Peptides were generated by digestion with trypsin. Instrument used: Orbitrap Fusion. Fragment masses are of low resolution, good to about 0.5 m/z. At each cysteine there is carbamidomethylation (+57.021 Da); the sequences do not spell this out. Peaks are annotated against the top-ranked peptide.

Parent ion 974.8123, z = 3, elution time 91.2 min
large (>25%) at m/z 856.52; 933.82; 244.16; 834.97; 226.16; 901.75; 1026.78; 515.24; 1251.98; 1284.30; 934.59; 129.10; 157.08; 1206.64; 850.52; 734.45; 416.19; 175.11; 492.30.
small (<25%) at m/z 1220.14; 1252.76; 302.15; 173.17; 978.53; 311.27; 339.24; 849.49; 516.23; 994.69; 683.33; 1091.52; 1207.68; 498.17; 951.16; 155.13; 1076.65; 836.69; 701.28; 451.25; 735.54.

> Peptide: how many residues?
Peptide length = 27 residues.

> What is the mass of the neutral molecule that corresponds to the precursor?
Using (m/z − 1.00728) × 3, the mass is 2921.415 Da.

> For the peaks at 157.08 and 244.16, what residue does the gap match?
A residue mass of 87.03, that of serine (S), matches the observed gap of 87.08.

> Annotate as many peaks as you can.
y1 +R at 175.11, y3(2+) +AV at 173.17, y4 +F at 492.30, y5(2+) +E at 311.27, y6 +L at 734.45, y7 +D at 849.49, y8 +E at 978.53, y9 +I at 1091.52, y10 +D at 1206.64, y16(2+) at 933.82, y18(2+) +SV at 1026.78, y23(3+) at 856.52, b2 +GV at 157.08, b3 +S at 244.16, b3-H2O at 226.16, b4-H2O at 339.24, a2 at 129.10, y6 isotope at 735.54, y10 isotope at 1207.68

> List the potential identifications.
GVSLPGM(ox)NVSVPAM(ox)SEKDIEDLEFAVR 0.99

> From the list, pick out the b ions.
b2 and b3.

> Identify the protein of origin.
Pyruvate kinase (pyk, I7GAS3), residues 156 to 182.

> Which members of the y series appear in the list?
y1, y3, y4, y5, y6, y7, y8, y9, y10, y16, y18 and y23.

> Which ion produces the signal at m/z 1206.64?
It is y10 at m/z 1206.64: the last 10 residues (DIEDLEFAVR), charge 1+.